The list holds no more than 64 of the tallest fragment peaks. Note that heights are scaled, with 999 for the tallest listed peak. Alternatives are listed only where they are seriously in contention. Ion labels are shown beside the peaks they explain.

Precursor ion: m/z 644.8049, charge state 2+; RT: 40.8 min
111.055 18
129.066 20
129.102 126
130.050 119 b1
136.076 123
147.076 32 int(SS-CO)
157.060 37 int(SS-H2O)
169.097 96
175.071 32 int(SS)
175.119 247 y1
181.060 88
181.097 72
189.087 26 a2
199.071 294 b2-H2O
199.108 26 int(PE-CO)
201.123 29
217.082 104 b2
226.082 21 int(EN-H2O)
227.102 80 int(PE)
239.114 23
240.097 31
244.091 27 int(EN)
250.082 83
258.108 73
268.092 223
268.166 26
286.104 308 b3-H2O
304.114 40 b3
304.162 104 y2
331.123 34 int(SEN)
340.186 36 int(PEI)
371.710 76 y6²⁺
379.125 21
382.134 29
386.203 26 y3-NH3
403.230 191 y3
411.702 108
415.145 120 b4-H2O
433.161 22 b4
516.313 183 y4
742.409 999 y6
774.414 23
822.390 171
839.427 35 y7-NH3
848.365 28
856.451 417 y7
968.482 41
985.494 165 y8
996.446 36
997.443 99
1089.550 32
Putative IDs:
1) [Acetyl]-SSSENPEIVER - confident
Elemental formula: C52H85N15O23; Calculated mass: 1287.5943 Da; Precursor error: +0.8 ppm; Explained intensity: 70%; Bonds covered: 9 of 10; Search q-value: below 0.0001; Protein match: Water stress and hypersensitive response domain-containing protein (A0A3Q7HJ62); Species: Solanum lycopersicum; Precursor neutral mass: 1287.595 Da

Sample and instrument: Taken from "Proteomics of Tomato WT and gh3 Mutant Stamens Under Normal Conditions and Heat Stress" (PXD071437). The sample was prepared from Solanum lycopersicum. Sample details: strain: Micro-Tom; material: stamens from 10 mm floral buds. enzyme=trypsin. Which instrument? Q Exactive.